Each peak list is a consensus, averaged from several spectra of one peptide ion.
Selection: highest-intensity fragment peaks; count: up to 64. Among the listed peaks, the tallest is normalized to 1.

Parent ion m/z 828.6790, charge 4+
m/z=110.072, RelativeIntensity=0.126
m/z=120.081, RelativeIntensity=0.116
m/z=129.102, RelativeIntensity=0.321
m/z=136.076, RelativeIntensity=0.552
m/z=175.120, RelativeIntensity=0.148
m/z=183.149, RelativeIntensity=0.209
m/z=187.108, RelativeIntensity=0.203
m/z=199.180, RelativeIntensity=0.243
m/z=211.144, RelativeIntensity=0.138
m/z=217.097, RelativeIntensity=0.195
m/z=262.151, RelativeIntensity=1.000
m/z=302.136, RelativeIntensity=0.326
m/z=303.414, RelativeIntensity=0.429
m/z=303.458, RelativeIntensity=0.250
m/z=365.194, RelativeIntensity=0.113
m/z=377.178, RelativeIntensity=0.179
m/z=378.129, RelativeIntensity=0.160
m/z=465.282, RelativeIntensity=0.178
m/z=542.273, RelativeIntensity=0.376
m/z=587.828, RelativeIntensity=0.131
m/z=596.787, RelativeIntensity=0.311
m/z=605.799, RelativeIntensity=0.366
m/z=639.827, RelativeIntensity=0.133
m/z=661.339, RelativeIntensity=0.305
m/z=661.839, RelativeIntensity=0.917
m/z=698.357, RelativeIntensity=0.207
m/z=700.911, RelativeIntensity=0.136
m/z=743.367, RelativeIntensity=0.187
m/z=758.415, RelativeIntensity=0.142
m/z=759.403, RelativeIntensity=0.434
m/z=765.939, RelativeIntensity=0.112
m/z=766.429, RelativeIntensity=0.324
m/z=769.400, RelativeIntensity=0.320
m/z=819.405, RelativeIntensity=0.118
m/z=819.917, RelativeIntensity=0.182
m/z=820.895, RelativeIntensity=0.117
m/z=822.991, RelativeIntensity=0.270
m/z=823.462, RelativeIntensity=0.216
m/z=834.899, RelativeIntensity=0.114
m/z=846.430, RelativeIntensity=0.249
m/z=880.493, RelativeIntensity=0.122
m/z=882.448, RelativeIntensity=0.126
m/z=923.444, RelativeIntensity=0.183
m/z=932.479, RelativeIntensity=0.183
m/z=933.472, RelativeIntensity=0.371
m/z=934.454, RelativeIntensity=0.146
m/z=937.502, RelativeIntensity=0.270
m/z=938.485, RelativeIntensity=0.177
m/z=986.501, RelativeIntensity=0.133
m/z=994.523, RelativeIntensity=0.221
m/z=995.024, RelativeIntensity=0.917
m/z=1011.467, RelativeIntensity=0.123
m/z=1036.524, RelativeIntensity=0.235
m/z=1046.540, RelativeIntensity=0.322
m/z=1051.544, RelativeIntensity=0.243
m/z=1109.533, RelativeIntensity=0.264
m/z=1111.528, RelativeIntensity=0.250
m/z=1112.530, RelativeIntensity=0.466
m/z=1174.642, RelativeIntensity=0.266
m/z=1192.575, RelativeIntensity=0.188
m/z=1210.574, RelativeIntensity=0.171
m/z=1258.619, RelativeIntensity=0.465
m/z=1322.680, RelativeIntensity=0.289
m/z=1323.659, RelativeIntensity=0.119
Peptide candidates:
1. IITHPNFN[+0.9840]GNTLDNDIMLIKLSSPATLN[+0.9840]SR (confidence 0.90)
Modified residues: deamidation on N8 and deamidation on N28
Molecular formula: C144H235N39O48S
Explained intensity: 48%
Stretches of unproven order: I1-H4, P5-F7, G9-N10, P24-L27
Fragment assignments:
m/z=110.072, RelativeIntensity=0.126, assignment=imm. H
m/z=120.081, RelativeIntensity=0.116, assignment=imm. F
m/z=129.102, RelativeIntensity=0.321, assignment=unassigned
m/z=136.076, RelativeIntensity=0.552, assignment=unassigned
m/z=175.120, RelativeIntensity=0.148, assignment=y1+
m/z=183.149, RelativeIntensity=0.209, assignment=unassigned
m/z=187.108, RelativeIntensity=0.203, assignment=unassigned
m/z=199.180, RelativeIntensity=0.243, assignment=a2+
m/z=211.144, RelativeIntensity=0.138, assignment=unassigned
m/z=217.097, RelativeIntensity=0.195, assignment=unassigned
m/z=262.151, RelativeIntensity=1.000, assignment=y2+
m/z=302.136, RelativeIntensity=0.326, assignment=unassigned
m/z=303.414, RelativeIntensity=0.429, assignment=unassigned
m/z=303.458, RelativeIntensity=0.250, assignment=unassigned
m/z=365.194, RelativeIntensity=0.113, assignment=unassigned
m/z=377.178, RelativeIntensity=0.179, assignment=y3+
m/z=378.129, RelativeIntensity=0.160, assignment=unassigned
m/z=465.282, RelativeIntensity=0.178, assignment=b4+
m/z=542.273, RelativeIntensity=0.376, assignment=unassigned
m/z=587.828, RelativeIntensity=0.131, assignment=y11++
m/z=596.787, RelativeIntensity=0.311, assignment=b11-H2O++
m/z=605.799, RelativeIntensity=0.366, assignment=b11++
m/z=639.827, RelativeIntensity=0.133, assignment=unassigned
m/z=661.339, RelativeIntensity=0.305, assignment=unassigned
m/z=661.839, RelativeIntensity=0.917, assignment=unassigned
m/z=698.357, RelativeIntensity=0.207, assignment=unassigned
m/z=700.911, RelativeIntensity=0.136, assignment=y13++
m/z=743.367, RelativeIntensity=0.187, assignment=unassigned
m/z=758.415, RelativeIntensity=0.142, assignment=unassigned
m/z=759.403, RelativeIntensity=0.434, assignment=y7+
m/z=765.939, RelativeIntensity=0.112, assignment=unassigned
m/z=766.429, RelativeIntensity=0.324, assignment=y14++
m/z=769.400, RelativeIntensity=0.320, assignment=unassigned
m/z=819.405, RelativeIntensity=0.118, assignment=unassigned
m/z=819.917, RelativeIntensity=0.182, assignment=unassigned
m/z=820.895, RelativeIntensity=0.117, assignment=unassigned
m/z=822.991, RelativeIntensity=0.270, assignment=y15++
m/z=823.462, RelativeIntensity=0.216, assignment=b7+
m/z=834.899, RelativeIntensity=0.114, assignment=unassigned
m/z=846.430, RelativeIntensity=0.249, assignment=y8+
m/z=880.493, RelativeIntensity=0.122, assignment=y16++
m/z=882.448, RelativeIntensity=0.126, assignment=unassigned
m/z=923.444, RelativeIntensity=0.183, assignment=unassigned
m/z=932.479, RelativeIntensity=0.183, assignment=unassigned
m/z=933.472, RelativeIntensity=0.371, assignment=y9+
m/z=934.454, RelativeIntensity=0.146, assignment=unassigned
m/z=937.502, RelativeIntensity=0.270, assignment=y17++
m/z=938.485, RelativeIntensity=0.177, assignment=b8+
m/z=986.501, RelativeIntensity=0.133, assignment=y18-NH3++
m/z=994.523, RelativeIntensity=0.221, assignment=unassigned
m/z=995.024, RelativeIntensity=0.917, assignment=y18++
m/z=1011.467, RelativeIntensity=0.123, assignment=unassigned
m/z=1036.524, RelativeIntensity=0.235, assignment=unassigned
m/z=1046.540, RelativeIntensity=0.322, assignment=y10+
m/z=1051.544, RelativeIntensity=0.243, assignment=y19++
m/z=1109.533, RelativeIntensity=0.264, assignment=b10+
m/z=1111.528, RelativeIntensity=0.250, assignment=unassigned
m/z=1112.530, RelativeIntensity=0.466, assignment=unassigned
m/z=1174.642, RelativeIntensity=0.266, assignment=y11+
m/z=1192.575, RelativeIntensity=0.188, assignment=b11-H2O+
m/z=1210.574, RelativeIntensity=0.171, assignment=b11+
m/z=1258.619, RelativeIntensity=0.465, assignment=unassigned
m/z=1322.680, RelativeIntensity=0.289, assignment=unassigned
m/z=1323.659, RelativeIntensity=0.119, assignment=b12+

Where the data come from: The sample originates from Escherichia coli. The fragments were produced by HCD.